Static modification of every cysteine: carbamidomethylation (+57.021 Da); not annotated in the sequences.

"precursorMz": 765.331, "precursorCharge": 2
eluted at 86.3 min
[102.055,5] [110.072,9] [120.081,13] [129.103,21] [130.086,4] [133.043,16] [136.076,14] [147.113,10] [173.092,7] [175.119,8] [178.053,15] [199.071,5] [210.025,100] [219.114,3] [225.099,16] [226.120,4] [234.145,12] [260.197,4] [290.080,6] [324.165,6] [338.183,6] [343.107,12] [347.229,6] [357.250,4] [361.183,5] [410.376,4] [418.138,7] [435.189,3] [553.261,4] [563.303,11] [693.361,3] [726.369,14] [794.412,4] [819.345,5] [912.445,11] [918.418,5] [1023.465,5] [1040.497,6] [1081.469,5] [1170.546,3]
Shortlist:
1) EACEQWYSEISK	99%
Molecular formula: C66H96N16O24S
Intensity explained: 39%
Observed mass: 1528.647 Da
Peaks accounted for: 147.113 -> y1+, 234.145 -> y2+, 347.229 -> y3+, 563.303 -> y5+, 726.369 -> y6+, 912.445 -> y7+, 1040.497 -> y8+, 129.103 -> y1-H2O+, 130.086 -> y1-NH3+, 343.107 -> b3-H2O+, 102.055 -> a1+, 173.092 -> a2+, 418.138 -> internal CEQ, 133.043 -> immonium C(cam), 136.076 -> immonium Y

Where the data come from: The sample was prepared from Dreissena rostriformis bugensis. Digestive gland lysed in urea/thiourea/CHAPS buffer, sonicated, reduced, alkylated and trypsin-digested in solution; nano-LC on PepMap C18 (50 cm) with 170 min gradient; Q Exactive HF-X data-dependent acquisition, top 15. The sample: material: digestive gland. Proteins were subjected to digestion with trypsin. The data come from Q Exactive HF-X.